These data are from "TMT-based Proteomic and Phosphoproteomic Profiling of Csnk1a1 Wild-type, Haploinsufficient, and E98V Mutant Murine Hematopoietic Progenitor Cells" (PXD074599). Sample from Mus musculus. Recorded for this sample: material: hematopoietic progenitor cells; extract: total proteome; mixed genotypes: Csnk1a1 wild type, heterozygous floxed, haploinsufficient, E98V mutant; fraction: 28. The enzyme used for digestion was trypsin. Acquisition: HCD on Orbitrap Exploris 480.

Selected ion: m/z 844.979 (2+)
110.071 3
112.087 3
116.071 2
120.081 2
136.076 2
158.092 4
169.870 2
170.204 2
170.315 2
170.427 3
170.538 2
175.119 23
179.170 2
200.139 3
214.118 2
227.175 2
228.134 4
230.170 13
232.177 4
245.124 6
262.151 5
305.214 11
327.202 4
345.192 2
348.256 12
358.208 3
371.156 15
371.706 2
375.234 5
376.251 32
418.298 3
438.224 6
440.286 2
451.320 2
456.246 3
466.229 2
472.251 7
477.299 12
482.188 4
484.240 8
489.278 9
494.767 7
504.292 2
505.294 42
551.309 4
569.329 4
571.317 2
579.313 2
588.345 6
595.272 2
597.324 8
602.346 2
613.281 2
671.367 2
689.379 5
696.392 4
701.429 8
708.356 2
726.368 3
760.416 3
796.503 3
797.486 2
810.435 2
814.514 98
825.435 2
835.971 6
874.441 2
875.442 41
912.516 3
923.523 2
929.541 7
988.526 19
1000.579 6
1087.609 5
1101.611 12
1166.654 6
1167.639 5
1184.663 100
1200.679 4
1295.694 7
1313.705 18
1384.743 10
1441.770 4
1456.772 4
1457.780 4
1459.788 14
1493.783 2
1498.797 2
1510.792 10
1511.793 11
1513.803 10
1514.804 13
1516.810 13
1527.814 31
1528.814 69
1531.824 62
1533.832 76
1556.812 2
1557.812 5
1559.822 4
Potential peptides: {"(tmtpro)-AEPSADLLVNLSR": 0.99}
PTMs: a TMTpro tag on the N-terminus
Elemental formula: C67[13C]7H126N18[15N]2O24
Monoisotopic mass: 1687.9429 Da
Bonds covered: 12 of 12
Source protein: Single Ig IL-1-related receptor (Sigirr, Q9JLZ8)
Protein's organism: Mus musculus
Annotated peaks: 112.087 -> imm. R-NH3, 158.092 -> y1-NH3, 175.119 -> y1, 200.139 -> int(NL-CO), 214.118 -> int(VN), 227.175 -> int(LL), 228.134 -> int(NL), 245.124 -> y2-NH3, 262.151 -> y2, 305.214 -> cleaved tag, 327.202 -> int(LVN), 348.256 -> a1, 358.208 -> y3-NH3, 371.156 -> int(PSAD), 375.234 -> y3, 376.251 -> b1, 440.286 -> int(LLVN), 472.251 -> y4-NH3, 477.299 -> a2, 484.240 -> int(PSADL), 489.278 -> y4, 505.294 -> b2, 571.317 -> y5-NH3, 588.345 -> y5, 597.324 -> int(PSADLL), 602.346 -> b3, 671.367 -> b4-H2O, 689.379 -> b4, 701.429 -> y6, 760.416 -> b5, 796.503 -> y7-H2O, 797.486 -> y7-NH3, 814.514 -> y7, 835.971 -> precursor-H2O^2, 875.442 -> b6, 912.516 -> y8-NH3, 929.541 -> y8, 988.526 -> b7, 1000.579 -> y9, 1087.609 -> y10, 1101.611 -> b8, 1166.654 -> y11-H2O, 1167.639 -> y11-NH3, 1184.663 -> y11, 1200.679 -> b9, 1295.694 -> y12-H2O, 1313.705 -> y12